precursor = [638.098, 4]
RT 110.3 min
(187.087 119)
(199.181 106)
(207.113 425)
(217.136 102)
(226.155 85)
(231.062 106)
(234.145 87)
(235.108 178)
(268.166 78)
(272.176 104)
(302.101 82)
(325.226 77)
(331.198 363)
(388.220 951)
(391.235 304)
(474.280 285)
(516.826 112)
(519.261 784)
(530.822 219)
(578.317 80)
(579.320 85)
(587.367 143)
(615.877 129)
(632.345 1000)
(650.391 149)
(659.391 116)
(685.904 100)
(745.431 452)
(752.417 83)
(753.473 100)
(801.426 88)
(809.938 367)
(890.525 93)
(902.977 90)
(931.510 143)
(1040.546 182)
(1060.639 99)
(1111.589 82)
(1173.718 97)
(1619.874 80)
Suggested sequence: KPVALLMHGLLGSADDWLLMGPSK
Certainty: high, 99%
Modified residues: none
Formula: C116H189N29O31S2
Intensity explained: 76%
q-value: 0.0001
Protein match: Egg-specific protein (693022, Q17219)
Protein's organism: Bombyx mori
Neutral mass: 2548.363 Da
Interpreted peaks: 226.155 b2 | 231.062 int(DD) | 234.145 y2 | 268.166 int(PVA) | 302.101 int(ADD) | 325.226 b3 | 331.198 y3 | 388.220 y4 | 474.280 b9 2+ | 519.261 y5 | 530.822 b10 2+ | 587.367 b11 2+ | 615.877 b12 2+ | 632.345 y6 | 650.391 b13-H2O 2+ | 659.391 b13 2+ | 685.904 b14-H2O 2+ | 745.431 y7 | 752.417 b15 2+ | 753.473 b7 | 801.426 b16-NH3 2+ | 809.938 b16 2+ | 890.525 b8 | 902.977 b17 2+ | 931.510 y8 | 1060.639 b10 | 1173.718 b11

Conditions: Sample source (organism): Bombyx mori. Experimental condition: material: whole animal; time: egg, freshly laid (white); stage: egg. The proteins underwent trypsin digestion. Instrument and fragmentation method: Orbitrap Exploris 480, HCD.